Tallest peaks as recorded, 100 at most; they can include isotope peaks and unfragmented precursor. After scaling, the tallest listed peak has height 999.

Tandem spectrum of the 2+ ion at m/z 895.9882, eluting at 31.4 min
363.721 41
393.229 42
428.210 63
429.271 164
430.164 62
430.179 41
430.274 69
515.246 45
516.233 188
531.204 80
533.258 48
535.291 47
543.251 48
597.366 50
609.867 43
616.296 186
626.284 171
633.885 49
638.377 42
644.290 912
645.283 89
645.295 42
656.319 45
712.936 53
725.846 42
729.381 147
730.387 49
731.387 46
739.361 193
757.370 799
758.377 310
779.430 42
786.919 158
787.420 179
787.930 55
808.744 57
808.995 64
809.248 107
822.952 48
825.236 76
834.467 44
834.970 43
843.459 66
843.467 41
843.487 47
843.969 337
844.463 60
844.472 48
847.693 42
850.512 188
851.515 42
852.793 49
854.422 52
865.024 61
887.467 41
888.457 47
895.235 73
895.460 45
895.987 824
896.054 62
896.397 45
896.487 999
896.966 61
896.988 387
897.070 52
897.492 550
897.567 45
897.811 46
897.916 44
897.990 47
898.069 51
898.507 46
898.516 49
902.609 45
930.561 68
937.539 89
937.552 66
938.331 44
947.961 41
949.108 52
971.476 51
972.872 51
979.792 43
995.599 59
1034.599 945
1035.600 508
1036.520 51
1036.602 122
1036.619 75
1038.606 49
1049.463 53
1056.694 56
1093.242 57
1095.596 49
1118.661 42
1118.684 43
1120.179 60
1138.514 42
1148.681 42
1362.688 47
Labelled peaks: y4 at 429.271; y6 +PA at 597.366; y8 +PR at 850.512; y9 +S at 937.552; y10 +P at 1034.599; y12++ +QL at 638.377; b5 at 516.233; b6 +Q at 644.290; b7 +L at 757.370; b8 +P at 854.422; b13 at 1362.688; b15++ +PL at 786.919; b16++ +L at 843.467; b6-H2O at 626.284; b7-H2O at 739.361; b16-H2O++ at 834.467; a6 at 616.296; a7 at 729.381; p-NH3++ at 887.467; p++ at 895.987; y4 isotope at 430.274; b6 isotope at 645.295; a7 isotope at 730.387; a7 2nd isotope at 731.387; b7 isotope at 758.377; b15++ isotope at 787.420; b16-H2O++ isotope at 834.970; y8 isotope at 851.515; p++ isotope at 896.487; p++ 2nd isotope at 896.988; p++ 3rd isotope at 897.492; y10 isotope at 1035.600; y10 2nd isotope at 1036.602
Interpretation: ITDGEQLPSPRPAPLLS [0.99]
Mods: none | Chemical formula: C79H131N21O26 | Precursor error: +2.5 ppm | Matched intensity: 69% | Protein match: Alpha-methylacyl-CoA racemase (Amacr, O09174) | Location: 315-331 | Species: Mus musculus | Neutral mass: 1789.962 Da | Residues whose order the peaks leave open: I1-E5, P10-R11, P12-A13, P14-L15

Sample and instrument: Derived from Mus musculus. Recorded for this sample: material: kidney; extract: endogenous peptide extract. The experiment did not involve protease digestion of the sample. Mass spectrometer: timsTOF HT.